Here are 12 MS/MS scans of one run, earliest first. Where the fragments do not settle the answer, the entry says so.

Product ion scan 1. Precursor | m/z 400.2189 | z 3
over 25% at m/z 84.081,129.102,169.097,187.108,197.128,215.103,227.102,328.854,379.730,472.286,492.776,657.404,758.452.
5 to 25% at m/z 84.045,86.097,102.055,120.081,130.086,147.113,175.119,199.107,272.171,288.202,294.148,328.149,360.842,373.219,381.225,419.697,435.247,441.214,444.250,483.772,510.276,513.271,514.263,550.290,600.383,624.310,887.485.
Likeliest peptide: VDPETGKVTPR (0.99)
PTMs: none
Precursor mass error: -0.4 ppm
Source protein: DNA-directed RNA polymerase subunit beta (rpoB, A0ABM5M3Q1)
Measured neutral mass: 1197.635 Da
Assignments:
- Imm-E-H2O, 84.045
- Imm-K-NH3, 84.081
- Imm-E, 102.055
- y1, 175.119
- a2, 187.108
- int(TP), 199.107
- b2, 215.103
- int(PE), 227.102
- y2, 272.171
- b3-H2O, 294.148
- int(PET), 328.149
- y9^3+, 328.854
- y3, 373.219
- y7^2+, 379.730
- y8-H2O^2+, 435.247
- y8^2+, 444.250
- y4, 472.286
- y9-H2O^2+, 483.772
- y9^2+, 492.776
- y10^2+, 550.290
- y5, 600.383
- y6, 657.404
- y7, 758.452

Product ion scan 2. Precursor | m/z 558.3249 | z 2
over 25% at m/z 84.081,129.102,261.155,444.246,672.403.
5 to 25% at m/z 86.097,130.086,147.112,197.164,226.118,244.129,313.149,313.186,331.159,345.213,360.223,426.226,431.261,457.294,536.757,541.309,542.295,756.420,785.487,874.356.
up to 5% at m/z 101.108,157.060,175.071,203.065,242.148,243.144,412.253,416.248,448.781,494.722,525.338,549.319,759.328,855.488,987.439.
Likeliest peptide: SDKLIQAVNK (0.99)
PTMs: none
Precursor mass error: +0.6 ppm
Source protein: DNA-protecting protein, ferritin (BATR1942_13110, A0ABN3ZCV6)
Measured neutral mass: 1114.635 Da
Assignments:
- Imm-K-NH3, 84.081
- Imm-L/I, 86.097
- Imm-K, 101.108
- y1-H2O, 129.102
- y1-NH3, 130.086
- y1, 147.112
- a2, 175.071
- b2, 203.065
- int(IQ), 242.148
- y2-H2O, 243.144
- y2-NH3, 244.129
- y2, 261.155
- b3-H2O, 313.149
- int(IQA), 313.186
- b3, 331.159
- y3, 360.223
- int(IQAV), 412.253
- a4, 416.248
- y4, 431.261
- b4, 444.246
- y8-NH3^2+, 448.781
- y8^2+, 457.294
- y5-NH3, 542.295
- prec-H2O^2+, 549.319
- y6, 672.403
- b7, 756.420
- y7, 785.487
- b8, 855.488

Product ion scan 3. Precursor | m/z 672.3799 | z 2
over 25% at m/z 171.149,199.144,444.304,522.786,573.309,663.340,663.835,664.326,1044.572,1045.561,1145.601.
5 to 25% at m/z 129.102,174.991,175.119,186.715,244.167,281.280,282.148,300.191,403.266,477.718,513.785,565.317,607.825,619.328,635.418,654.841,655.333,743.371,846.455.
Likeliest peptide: VVTPTNLTDKQK (0.90)
PTMs: none
Precursor mass error: -0.3 ppm
Source protein: Chaperone protein DnaJ (dnaJ, A0ABM5LZD0)
Measured neutral mass: 1342.745 Da
Assignments:
- y1-H2O, 129.102
- a2, 171.149
- b2, 199.144
- b3, 300.191
- y3, 403.266
- y9-H2O^2+, 513.785
- y9^2+, 522.786
- y10^2+, 573.309
- y9, 1044.572
- y10, 1145.601

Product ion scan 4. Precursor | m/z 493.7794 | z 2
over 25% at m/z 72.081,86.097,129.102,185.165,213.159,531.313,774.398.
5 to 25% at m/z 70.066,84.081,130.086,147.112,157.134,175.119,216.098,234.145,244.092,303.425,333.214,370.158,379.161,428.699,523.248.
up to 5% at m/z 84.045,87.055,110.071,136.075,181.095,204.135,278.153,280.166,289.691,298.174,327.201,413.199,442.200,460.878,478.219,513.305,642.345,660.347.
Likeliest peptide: LVNEPTVSK (0.99)
PTMs: none
Precursor mass error: -0.2 ppm
Source protein: Phosphoenolpyruvate-protein phosphotransferase (BATR1942_04720, A0ABM5LVL8)
Measured neutral mass: 985.544 Da
Assignments:
- Imm-P, 70.066
- Imm-V, 72.081
- Imm-E-H2O, 84.045
- Imm-K-NH3, 84.081
- Imm-L/I, 86.097
- Imm-N, 87.055
- y1-H2O, 129.102
- y1-NH3, 130.086
- y1, 147.112
- a2, 185.165
- b2, 213.159
- int(NE-CO), 216.098
- y2, 234.145
- int(NE), 244.092
- int(PTV-H2O), 280.166
- int(PTV), 298.174
- b3, 327.201
- y3, 333.214
- y5-H2O, 513.305
- y5, 531.313
- y6-H2O, 642.345
- y7, 774.398

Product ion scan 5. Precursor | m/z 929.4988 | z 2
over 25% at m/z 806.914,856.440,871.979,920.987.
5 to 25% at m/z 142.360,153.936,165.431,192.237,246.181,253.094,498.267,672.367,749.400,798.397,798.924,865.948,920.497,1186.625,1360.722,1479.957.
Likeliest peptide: DTSLRVPHGGGGIIHDVK (0.90)
PTMs: none
Precursor mass error: -1.4 ppm
Source protein: DNA-directed RNA polymerase subunit beta (rpoB, A0ABM5M3Q1)
Measured neutral mass: 1856.983 Da
Assignments:
- y2, 246.181
- int(HD), 253.094
- y4, 498.267
- b6, 672.367
- b15^2+, 749.400
- b16-NH3^2+, 798.397
- b16^2+, 806.914
- b17^2+, 856.440
- y17^2+, 871.979
- prec-H2O^2+, 920.497
- prec-NH3^2+, 920.987
- y12, 1186.625
- b14, 1360.722

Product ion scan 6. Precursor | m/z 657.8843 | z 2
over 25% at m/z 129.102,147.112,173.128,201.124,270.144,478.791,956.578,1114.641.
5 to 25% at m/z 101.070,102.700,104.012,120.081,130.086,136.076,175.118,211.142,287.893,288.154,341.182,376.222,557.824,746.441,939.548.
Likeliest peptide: SISAPLKLETQK (0.99)
PTMs: none
Precursor mass error: -1.1 ppm
Source protein: Ribose ABC transporter ribose-binding lipoprotein (BATR1942_15885, A0ABM5M1U8)
Measured neutral mass: 1313.754 Da
Assignments:
- Imm-Q, 101.070
- y1-H2O, 129.102
- y1-NH3, 130.086
- y1, 147.112
- a2, 173.128
- b2, 201.124
- int(PL), 211.142
- b3-H2O, 270.144
- b3, 288.154
- b4-H2O, 341.182
- y3, 376.222
- y8^2+, 478.791
- y10^2+, 557.824
- y6, 746.441
- b9, 939.548
- y8, 956.578
- y10, 1114.641

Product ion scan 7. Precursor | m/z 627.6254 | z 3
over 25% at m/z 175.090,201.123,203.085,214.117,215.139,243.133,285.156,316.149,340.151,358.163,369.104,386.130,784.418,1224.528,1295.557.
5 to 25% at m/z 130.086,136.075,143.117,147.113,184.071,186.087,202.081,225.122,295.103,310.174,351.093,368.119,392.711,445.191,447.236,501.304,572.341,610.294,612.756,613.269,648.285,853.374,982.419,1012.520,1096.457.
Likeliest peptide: AMVNAVAGANEQDYHYK (0.99)
PTMs: none
Precursor mass error: +1.1 ppm
Source protein: Proline--tRNA ligase (proS, A0ABN3Z888)
Measured neutral mass: 1879.854 Da
Assignments:
- y1-NH3, 130.086
- Imm-Y, 136.075
- y1, 147.113
- a2, 175.090
- b2, 203.085
- int(VNA), 285.156
- y2, 310.174
- y3, 447.236
- y4, 610.294
- y10^2+, 612.756
- y11^2+, 648.285
- y6, 853.374
- y7, 982.419
- y8, 1096.457
- y10, 1224.528
- y11, 1295.557

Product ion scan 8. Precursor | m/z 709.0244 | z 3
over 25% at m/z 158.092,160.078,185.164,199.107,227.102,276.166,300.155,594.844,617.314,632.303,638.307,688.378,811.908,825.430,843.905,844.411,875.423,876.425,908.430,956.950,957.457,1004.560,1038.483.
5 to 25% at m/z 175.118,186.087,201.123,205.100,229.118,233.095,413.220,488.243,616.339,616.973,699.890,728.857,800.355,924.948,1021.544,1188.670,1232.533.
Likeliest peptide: IVPETEEEIM(+15.99)LHNTAVQR (0.90)
PTMs: oxidation on M10
Precursor mass error: -0.4 ppm
Source protein: YkhA (BATR1942_04200, A0ABN3Z8I7)
Measured neutral mass: 2124.051 Da
Assignments:
- y1-NH3, 158.092
- y1, 175.118
- a2, 185.164
- y7^2+, 413.220
- y16^3+, 638.307
- y6, 688.378
- y12^2+, 728.857
- y14-CH4SO^2+, 811.908
- y7, 825.430
- y14^2+, 843.905
- y15-CH4SO^2+, 876.425
- y15^2+, 908.430
- y16^2+, 956.950
- y16^2+ 13C, 957.457
- y9-CH4SO, 1021.544

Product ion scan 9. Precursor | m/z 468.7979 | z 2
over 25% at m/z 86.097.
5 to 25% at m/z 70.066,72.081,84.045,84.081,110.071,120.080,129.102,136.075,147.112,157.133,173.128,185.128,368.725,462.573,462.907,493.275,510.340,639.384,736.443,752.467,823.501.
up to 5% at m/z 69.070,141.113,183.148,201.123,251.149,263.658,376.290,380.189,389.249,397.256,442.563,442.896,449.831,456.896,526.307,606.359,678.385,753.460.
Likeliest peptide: IAIELHLK (0.99)
PTMs: none
Precursor mass error: +0.9 ppm
Source protein: Lysine--tRNA ligase (lysS, A0ABN3ZEX4)
Measured neutral mass: 935.581 Da
Assignments:
- Imm-E-H2O, 84.045
- Imm-K-NH3, 84.081
- Imm-L/I, 86.097
- Imm-H, 110.071
- y1-H2O, 129.102
- y1, 147.112
- a2, 157.133
- b2, 185.128
- int(LH), 251.149
- y3, 397.256
- int(IELH), 493.275
- y4, 510.340
- y5, 639.384
- y6, 752.467
- y7, 823.501

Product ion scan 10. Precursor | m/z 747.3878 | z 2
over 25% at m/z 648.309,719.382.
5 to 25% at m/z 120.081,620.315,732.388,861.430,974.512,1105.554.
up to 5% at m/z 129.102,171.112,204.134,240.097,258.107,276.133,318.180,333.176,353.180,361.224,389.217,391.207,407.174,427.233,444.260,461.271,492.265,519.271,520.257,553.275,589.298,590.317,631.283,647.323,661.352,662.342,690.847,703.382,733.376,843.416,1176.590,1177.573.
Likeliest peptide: IGFAMIEAAEKEGK (0.99)
PTMs: none
Precursor mass error: +1.0 ppm
Source protein: Cysteine synthase (BATR1942_18975, A0ABN3ZKM5)
Measured neutral mass: 1492.761 Da
Assignments:
- Imm-F, 120.081
- y1-H2O, 129.102
- b2, 171.112
- y2, 204.134
- int(GFA), 276.133
- b3, 318.180
- y3, 333.176
- a4, 361.224
- b4, 389.217
- int(GFAM), 407.174
- y4, 461.271
- a5, 492.265
- b5, 520.257
- y10^2+, 553.275
- y5, 590.317
- y6, 661.352
- y13^2+, 690.847
- y7, 732.388
- y8-H2O, 843.416
- y8, 861.430
- y9, 974.512
- y10, 1105.554
- y11, 1176.590

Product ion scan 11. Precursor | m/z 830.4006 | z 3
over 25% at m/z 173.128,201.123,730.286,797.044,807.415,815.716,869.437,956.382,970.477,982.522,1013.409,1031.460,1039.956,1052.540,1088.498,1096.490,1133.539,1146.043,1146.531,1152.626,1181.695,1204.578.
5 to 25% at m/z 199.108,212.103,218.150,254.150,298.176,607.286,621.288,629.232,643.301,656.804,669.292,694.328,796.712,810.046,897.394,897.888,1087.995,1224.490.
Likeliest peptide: SLIDDEMIDGYGKPFTDGQIFK (0.60)
Measured neutral mass: 2488.180 Da
Assignments:
- a2, 173.128
- b2, 201.123
- y9, 1052.540
- y19^2+, 1088.498

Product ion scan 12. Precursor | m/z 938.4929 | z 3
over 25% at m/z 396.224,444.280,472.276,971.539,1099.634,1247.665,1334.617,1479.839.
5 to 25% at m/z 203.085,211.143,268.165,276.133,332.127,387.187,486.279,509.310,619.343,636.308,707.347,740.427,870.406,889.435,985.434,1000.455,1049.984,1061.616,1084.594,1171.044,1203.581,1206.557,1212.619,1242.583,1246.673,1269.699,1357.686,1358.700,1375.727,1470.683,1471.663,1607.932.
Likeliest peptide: KFQAGELDWAGMPLGQLPTESLPSLK (0.60)
Measured neutral mass: 2812.457 Da
Assignments:
- int(PLG), 268.165
- int(PLGQ), 396.224
- y4, 444.280
- y9^2+, 486.279
- int(PLGQL), 509.310
- b13-H2O^2+, 707.347
- y14^2+, 740.427
- b8, 889.435
- y9, 971.539
- b11, 1203.581
- y12, 1269.699
- b12, 1334.617
- y14, 1479.839
Apparently also in the isolation window: AMEAANQVDDWIEEKVDYAFGEQR/3 at m/z 938.76, with b2 203.085, b3 332.127, y5 636.308, y7 870.406, y8 985.434, y12 1470.683

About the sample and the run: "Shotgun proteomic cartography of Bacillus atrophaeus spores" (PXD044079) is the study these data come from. Sample from Bacillus atrophaeus ATCC 9372. Spore proteins briefly migrated on SDS-PAGE, excised as a single band, trypsin digested, and analysed by LC-MS/MS on a Q Exactive HF. The sample: strain: ATCC 9372; material: spores; extract: SDS-PAGE single band, trypsin digest. Proteins were cut into peptides with trypsin. Measured on Q Exactive HF.